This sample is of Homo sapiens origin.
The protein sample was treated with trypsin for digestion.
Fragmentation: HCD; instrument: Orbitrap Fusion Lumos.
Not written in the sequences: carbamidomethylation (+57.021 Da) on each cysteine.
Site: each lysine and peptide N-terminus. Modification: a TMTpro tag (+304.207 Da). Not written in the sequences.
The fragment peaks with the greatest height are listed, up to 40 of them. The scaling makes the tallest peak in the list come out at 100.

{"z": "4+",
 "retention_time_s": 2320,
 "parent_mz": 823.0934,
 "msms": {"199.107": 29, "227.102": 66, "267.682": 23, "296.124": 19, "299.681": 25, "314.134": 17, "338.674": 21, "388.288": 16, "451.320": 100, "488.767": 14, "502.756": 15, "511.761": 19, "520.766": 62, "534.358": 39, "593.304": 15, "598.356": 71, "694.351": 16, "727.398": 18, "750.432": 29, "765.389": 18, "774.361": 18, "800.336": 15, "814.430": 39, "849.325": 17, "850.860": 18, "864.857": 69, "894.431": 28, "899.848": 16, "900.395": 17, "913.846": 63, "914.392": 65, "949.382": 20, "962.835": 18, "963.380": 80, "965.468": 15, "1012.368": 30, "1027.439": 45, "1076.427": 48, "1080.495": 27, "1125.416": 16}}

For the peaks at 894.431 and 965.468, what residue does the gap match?
Measured gap 71.037 versus residue mass 71.037: a match to alanine (A).

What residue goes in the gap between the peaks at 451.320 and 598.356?
The step is 147.036; methionine (M) with oxidation has residue mass 147.035 and matches it.

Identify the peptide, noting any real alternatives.
CQTAEADS[Phospho]ES[Phospho]DHEVPEPESEM[Oxidation]K
ID confidence: 99%
Other possibilities: none found

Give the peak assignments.
451.320 -> y1, 963.380 -> b14-H3PO4²⁺, 598.356 -> y2, 227.102 -> int. PE, 913.846 -> b13-H3PO4²⁺, 520.766 -> y6²⁺, 1076.427 -> b16-H3PO4²⁺, 814.430 -> y4, 534.358 -> y2-CH4SO, 1012.368 -> b14²⁺, 750.432 -> y4-CH4SO, 199.107 -> int. PE-CO, 894.431 -> b5, 1080.495 -> b7, 299.681 -> y2²⁺, 267.682 -> y2-CH4SO²⁺, 296.124 -> int. PES-H2O, 511.761 -> y6-H2O²⁺, 727.398 -> y3, 765.389 -> b4, 962.835 -> b13²⁺, 314.134 -> int. PES, 849.325 -> b12-H3PO4²⁺, 694.351 -> b3, 1125.416 -> b16²⁺, 593.304 -> b2, 965.468 -> b6, 488.767 -> y6-CH4SO²⁺

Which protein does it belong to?
Condensin complex subunit 3 (NCAPG, Q9BPX3), residues 966 to 987.

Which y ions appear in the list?
y1, y2, y3, y4 and y6.

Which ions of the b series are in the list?
b2, b3, b4, b5, b6, b7, b13, b14 and b16.